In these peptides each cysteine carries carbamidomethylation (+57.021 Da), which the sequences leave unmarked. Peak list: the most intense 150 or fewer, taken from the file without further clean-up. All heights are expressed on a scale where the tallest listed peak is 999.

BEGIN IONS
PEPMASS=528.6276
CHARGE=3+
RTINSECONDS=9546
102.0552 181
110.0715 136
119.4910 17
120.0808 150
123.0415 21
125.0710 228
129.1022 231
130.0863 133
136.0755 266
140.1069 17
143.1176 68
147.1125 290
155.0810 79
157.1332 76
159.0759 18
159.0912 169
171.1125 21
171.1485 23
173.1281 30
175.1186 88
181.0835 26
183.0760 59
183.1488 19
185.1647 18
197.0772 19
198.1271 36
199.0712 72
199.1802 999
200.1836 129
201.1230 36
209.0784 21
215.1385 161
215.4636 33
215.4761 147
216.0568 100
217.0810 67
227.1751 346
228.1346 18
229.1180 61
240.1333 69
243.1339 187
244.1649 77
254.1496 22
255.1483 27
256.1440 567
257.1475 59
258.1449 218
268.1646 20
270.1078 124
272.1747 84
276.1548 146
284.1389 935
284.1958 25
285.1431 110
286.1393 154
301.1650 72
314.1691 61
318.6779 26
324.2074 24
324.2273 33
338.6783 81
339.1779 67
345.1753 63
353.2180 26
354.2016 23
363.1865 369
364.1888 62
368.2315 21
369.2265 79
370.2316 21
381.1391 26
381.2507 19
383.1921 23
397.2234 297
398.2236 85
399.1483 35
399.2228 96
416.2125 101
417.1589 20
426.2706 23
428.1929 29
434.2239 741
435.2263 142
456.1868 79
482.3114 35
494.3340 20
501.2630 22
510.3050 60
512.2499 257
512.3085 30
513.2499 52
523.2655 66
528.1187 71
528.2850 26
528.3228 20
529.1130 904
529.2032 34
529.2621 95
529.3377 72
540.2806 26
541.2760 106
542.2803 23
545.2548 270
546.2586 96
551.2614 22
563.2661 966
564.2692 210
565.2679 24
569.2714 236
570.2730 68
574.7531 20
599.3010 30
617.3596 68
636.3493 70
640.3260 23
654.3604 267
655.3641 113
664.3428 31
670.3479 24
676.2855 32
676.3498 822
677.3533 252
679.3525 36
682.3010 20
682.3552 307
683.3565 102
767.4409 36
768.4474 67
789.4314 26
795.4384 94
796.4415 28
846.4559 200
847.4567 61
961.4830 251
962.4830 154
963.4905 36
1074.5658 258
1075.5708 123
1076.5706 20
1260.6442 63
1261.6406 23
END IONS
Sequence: LLPWIDGLLEASEK (confidence 99%)
Chemical formula: C74H118N16O22; Explained intensity: 72%; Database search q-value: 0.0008; Observed mass: 1582.861 Da; Order taken from the database: none
Fragment annotation:
m/z 102.0552: Imm-E
m/z 129.1022: y1-18
m/z 130.0863: y1-17
m/z 143.1176: int(GL-28)
m/z 147.1125: y1
m/z 159.0759: int(AS)
m/z 159.0912: Imm-W
m/z 171.1125: int(GL)
m/z 199.0712: int(SE-18)
m/z 199.1802: a2
m/z 200.1836: a2 isotope
m/z 201.1230: int(ID-28)
m/z 215.1385: int(LE-28)
m/z 217.0810: int(SE)
m/z 227.1751: b2
m/z 229.1180: int(ID)
m/z 243.1339: int(LE)
m/z 256.1440: int(PW-28)
m/z 257.1475: int(PW-28) isotope
m/z 258.1449: y2-18
m/z 276.1548: y2
m/z 284.1389: int(PW)
m/z 284.1958: int(GLL)
m/z 285.1431: int(PW) isotope
m/z 286.1393: int(IDG)
m/z 314.1691: int(LEA)
m/z 324.2273: b3
m/z 338.6783: y6^2
m/z 339.1779: y6^2 isotope
m/z 345.1753: y3-18
m/z 363.1865: y3
m/z 364.1888: y3 isotope
m/z 397.2234: int(LPW)
m/z 398.2236: int(LPW) isotope
m/z 399.2228: int(IDGL)
m/z 416.2125: y4-18
m/z 417.1589: int(EASE)
m/z 434.2239: y4
m/z 435.2263: y4 isotope
m/z 482.3114: a4
m/z 510.3050: b4
m/z 512.2499: int(PWID)
m/z 513.2499: int(PWID) isotope
m/z 545.2548: y5-18
m/z 546.2586: y5-18 isotope
m/z 563.2661: y5
m/z 564.2692: y5 isotope
m/z 565.2679: y5 2nd isotope
m/z 569.2714: int(PWIDG)
m/z 570.2730: int(PWIDG) isotope
m/z 670.3479: y12-18^2
m/z 676.3498: y6
m/z 677.3533: y6 isotope
m/z 679.3525: y12^2
m/z 682.3552: int(PWIDGL)
m/z 683.3565: int(PWIDGL) isotope
m/z 767.4409: a7
m/z 789.4314: y7
m/z 795.4384: b7
m/z 796.4415: b7 isotope
m/z 846.4559: y8
m/z 847.4567: y8 isotope
m/z 961.4830: y9
m/z 962.4830: y9 isotope
m/z 963.4905: y9 2nd isotope
m/z 1074.5658: y10
m/z 1075.5708: y10 isotope
m/z 1076.5706: y10 2nd isotope
m/z 1260.6442: y11
m/z 1261.6406: y11 isotope

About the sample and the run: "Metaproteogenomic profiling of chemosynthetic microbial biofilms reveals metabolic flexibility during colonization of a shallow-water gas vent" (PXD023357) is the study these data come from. Sample conditions: organism: microbial mat metagenome (Epsilon- and Gammaproteobacteria); material: filamentous microbial biofilm; setting: shallow-water marine gas vent, about 3 m depth; extract: total protein, Laemmli buffer and urea, in-gel trypsin digest; method: label-free nanoLC-MS/MS, C18, Q Exactive HF, data-dependent acquisition. Proteins were digested with trypsin.